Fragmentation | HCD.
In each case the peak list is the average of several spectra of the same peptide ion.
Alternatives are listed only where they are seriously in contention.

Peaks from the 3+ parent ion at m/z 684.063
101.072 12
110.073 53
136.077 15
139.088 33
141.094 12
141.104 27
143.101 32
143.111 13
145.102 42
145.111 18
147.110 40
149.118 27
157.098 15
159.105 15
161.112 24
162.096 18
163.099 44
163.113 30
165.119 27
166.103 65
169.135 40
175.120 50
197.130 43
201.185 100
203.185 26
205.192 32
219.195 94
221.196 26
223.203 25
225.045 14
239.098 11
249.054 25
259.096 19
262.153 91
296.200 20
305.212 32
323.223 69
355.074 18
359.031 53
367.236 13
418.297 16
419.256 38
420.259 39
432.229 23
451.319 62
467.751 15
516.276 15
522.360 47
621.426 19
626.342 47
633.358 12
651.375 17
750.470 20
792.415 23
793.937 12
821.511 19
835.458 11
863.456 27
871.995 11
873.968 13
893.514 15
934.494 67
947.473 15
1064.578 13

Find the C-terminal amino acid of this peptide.
Lysine, K.

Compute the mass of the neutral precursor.
In daltons, 2049.167, from (m/z − 1.00728) × 3.

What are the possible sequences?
{"(itraq8)-GGGTGTGAAPVVAEVAK(itraq8)": "confident"}

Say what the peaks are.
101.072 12 n/a
110.073 53 n/a
136.077 15 n/a
139.088 33 n/a
141.094 12 n/a
141.104 27 n/a
143.101 32 n/a
143.111 13 n/a
145.102 42 n/a
145.111 18 n/a
147.110 40 n/a
149.118 27 n/a
157.098 15 n/a
159.105 15 n/a
161.112 24 n/a
162.096 18 n/a
163.099 44 n/a
163.113 30 n/a
165.119 27 n/a
166.103 65 n/a
169.135 40 n/a
175.120 50 n/a
197.130 43 n/a
201.185 100 n/a
203.185 26 n/a
205.192 32 n/a
219.195 94 n/a
221.196 26 n/a
223.203 25 n/a
225.045 14 n/a
239.098 11 n/a
249.054 25 n/a
259.096 19 n/a
262.153 91 n/a
296.200 20 n/a
305.212 32 whole tag
323.223 69 n/a
355.074 18 n/a
359.031 53 n/a
367.236 13 n/a
418.297 16 n/a
419.256 38 b2
420.259 39 n/a
432.229 23 n/a
451.319 62 y1
467.751 15 n/a
516.276 15 n/a
522.360 47 y2
621.426 19 y3
626.342 47 n/a
633.358 12 n/a
651.375 17 n/a
750.470 20 y4
792.415 23 b7
793.937 12 n/a
821.511 19 y5
835.458 11 a8
863.456 27 b8
871.995 11 n/a
873.968 13 n/a
893.514 15 n/a
934.494 67 b9
947.473 15 n/a
1064.578 13 n/a

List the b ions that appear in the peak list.
b2, b7, b8 and b9.

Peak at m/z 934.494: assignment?
The peak at m/z 934.494 belongs to b9, i.e. the first 9 residues (GGGTGTGAA), charge 1+.